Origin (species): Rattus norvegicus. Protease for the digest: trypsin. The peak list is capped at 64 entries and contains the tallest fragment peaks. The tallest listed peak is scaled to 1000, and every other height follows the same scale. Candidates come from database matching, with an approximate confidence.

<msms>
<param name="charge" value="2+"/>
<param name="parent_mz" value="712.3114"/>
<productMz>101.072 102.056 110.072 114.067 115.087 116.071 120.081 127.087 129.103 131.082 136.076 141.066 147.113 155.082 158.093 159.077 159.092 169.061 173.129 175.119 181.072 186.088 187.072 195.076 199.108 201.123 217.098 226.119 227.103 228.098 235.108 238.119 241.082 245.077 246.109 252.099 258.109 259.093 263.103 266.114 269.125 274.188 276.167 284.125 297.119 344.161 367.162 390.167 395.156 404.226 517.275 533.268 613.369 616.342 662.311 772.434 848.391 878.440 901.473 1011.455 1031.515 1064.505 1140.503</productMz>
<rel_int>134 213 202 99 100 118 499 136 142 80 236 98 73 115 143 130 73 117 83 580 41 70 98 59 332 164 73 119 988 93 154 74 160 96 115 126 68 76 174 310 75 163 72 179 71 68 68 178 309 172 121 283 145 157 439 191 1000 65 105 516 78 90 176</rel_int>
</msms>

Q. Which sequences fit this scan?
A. EGPEYWEEQTR
Conf.: confident

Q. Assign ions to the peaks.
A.
| m/z | ion |
|---|---|
| 848.391 | y6 |
| 227.103 | int(PE) |
| 175.119 | y1 |
| 1011.455 | y7 |
| 662.311 | y5 |
| 199.108 | int(PE-CO) |
| 266.114 | b3-H2O |
| 395.156 | b4-H2O |
| 533.268 | y4 |
| 136.076 | Imm-Y |
| 102.056 | a1 |
| 284.125 | b3 |
| 390.167 | int(PEY) |
| 1140.503 | y8 |
| 404.226 | y3 |
| 241.082 | int(EE-H2O) |
| 158.093 | y1-NH3 |
| 127.087 | int(GP-CO) |
| 101.072 | Imm-Q |
| 159.077 | a2 |
| 169.061 | b2-H2O |
| 155.082 | int(GP) |
| 187.072 | b2 |
| 259.093 | int(EE) |
| 159.092 | Imm-W |
| 276.167 | y2 |
| 258.109 | int(EQ) |

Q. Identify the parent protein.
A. RT1 class Ia, locus A1 (ENSRNOG00000069209, A0A8I5ZMP3), residues 157 to 167 (shared; other genes: 9).

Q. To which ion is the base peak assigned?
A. For m/z 848.391, the assignment is y6: the last 6 residues (WEEQTR), charge 1+.

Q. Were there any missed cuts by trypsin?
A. No missed cleavages.